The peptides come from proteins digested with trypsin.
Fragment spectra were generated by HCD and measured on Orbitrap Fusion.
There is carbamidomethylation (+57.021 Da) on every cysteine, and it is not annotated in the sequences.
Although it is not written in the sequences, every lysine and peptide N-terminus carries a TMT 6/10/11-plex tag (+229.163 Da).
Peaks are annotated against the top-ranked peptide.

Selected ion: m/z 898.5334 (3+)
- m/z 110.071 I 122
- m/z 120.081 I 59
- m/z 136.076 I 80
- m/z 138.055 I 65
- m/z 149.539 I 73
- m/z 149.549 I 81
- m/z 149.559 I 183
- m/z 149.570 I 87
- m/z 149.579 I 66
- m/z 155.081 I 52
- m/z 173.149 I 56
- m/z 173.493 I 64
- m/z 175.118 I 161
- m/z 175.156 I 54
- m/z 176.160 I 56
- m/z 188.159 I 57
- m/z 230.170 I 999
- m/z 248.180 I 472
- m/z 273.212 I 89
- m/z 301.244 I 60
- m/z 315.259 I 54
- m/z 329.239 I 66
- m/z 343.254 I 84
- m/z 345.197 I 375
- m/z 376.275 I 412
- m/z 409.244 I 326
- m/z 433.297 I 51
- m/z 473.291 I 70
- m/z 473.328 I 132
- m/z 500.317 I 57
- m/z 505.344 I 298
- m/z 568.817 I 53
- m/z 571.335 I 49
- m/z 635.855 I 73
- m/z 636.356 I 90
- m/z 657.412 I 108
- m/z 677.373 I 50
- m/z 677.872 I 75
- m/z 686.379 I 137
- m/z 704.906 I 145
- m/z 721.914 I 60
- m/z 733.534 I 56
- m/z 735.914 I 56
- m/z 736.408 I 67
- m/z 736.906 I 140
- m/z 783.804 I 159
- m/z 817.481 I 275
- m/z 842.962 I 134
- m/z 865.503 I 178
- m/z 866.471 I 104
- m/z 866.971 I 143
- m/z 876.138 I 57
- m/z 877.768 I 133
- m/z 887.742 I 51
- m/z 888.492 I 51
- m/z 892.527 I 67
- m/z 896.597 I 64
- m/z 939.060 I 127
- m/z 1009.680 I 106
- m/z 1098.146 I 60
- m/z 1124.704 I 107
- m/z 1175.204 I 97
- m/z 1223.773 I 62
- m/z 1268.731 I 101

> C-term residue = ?
Lysine (K)

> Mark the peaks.
| m/z | ion |
|---|---|
| 376.28 | y1 +K |
| 733.53 | y2 +K |
| 896.60 | y3 +Y |
| 343.25 | b1 +L |
| 571.34 | b8++ |
| 635.86 | b9++ +E |
| 686.38 | b10++ +T |
| 721.91 | b11++ +A |
| 677.37 | b10-H2O++ |
| 677.87 | b10-NH3++ |
| 315.26 | a1 |
| 892.53 | prec-H2O+++ |
| 136.08 | Imm-Y |
| 230.17 | intact tag |
| 636.36 | b9++ isotope |

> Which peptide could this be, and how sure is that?
LLAMQQARETAVQQYKK
Estimated confidence: 85%
Next best: NKDPLNETVVDLYKK as its M+1 isotope - 10%
More than one peptide fits the precursor and some of the fragments.

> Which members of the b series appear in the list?
b1, b8, b9, b10 and b11.

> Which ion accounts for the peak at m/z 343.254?
m/z 343.254 = b1; the first residue (L), charge 1+.